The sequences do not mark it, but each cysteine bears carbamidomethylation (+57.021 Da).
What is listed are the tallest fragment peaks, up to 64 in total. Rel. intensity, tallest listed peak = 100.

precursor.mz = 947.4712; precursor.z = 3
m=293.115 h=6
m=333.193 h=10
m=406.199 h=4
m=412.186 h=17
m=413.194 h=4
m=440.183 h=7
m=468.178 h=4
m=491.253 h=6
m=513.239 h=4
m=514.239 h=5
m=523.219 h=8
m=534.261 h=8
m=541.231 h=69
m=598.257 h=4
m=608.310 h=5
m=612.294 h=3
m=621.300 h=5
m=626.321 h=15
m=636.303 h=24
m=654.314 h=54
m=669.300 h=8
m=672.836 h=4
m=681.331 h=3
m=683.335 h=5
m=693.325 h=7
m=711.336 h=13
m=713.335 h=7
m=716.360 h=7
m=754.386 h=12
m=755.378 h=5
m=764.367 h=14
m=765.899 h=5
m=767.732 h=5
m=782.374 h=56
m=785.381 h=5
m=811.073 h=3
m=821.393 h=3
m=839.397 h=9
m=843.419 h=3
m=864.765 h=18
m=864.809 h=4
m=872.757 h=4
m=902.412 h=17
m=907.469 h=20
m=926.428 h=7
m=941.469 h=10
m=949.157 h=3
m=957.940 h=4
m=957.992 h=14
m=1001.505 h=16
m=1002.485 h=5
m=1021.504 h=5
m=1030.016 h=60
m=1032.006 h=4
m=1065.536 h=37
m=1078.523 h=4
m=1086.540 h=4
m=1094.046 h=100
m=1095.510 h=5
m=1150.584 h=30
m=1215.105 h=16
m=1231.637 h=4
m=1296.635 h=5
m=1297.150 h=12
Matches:
- TFYELGAGSIPSVISNVTKAHYGDWK (0.90)
Chemical formula: C131H194N32O39
Calculated monoisotopic mass: 2839.4181 Da
Mass error: -9.3 ppm
Matched intensity: 72%
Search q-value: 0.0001
Neutral mass: 2839.392 Da
Explained peaks: y2 = 333.193, b3 = 412.186, b4-H2O = 523.219, b4 = 541.231, b5-H2O = 636.303, b5 = 654.314, a6 = 683.335, b6-H2O = 693.325, b6 = 711.336, b7-H2O = 764.367, b7 = 782.374, b8-H2O = 821.393, b8 = 839.397, y24 3+ = 864.765, b9 = 926.428, p-H2O 3+ = 941.469, y17 2+ = 957.992, y18 2+ = 1001.505, b10-H2O = 1021.504, y19 2+ = 1030.016, y20 2+ = 1065.536, y21 2+ = 1094.046, y22 2+ = 1150.584, y23 2+ = 1215.105, y24 2+ = 1296.635

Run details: Sample from Adineta vaga. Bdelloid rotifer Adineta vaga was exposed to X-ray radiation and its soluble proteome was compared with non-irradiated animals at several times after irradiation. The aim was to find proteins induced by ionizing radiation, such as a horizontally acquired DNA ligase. The protein sample was treated with trypsin for digestion. Instrument used: timsTOF Pro.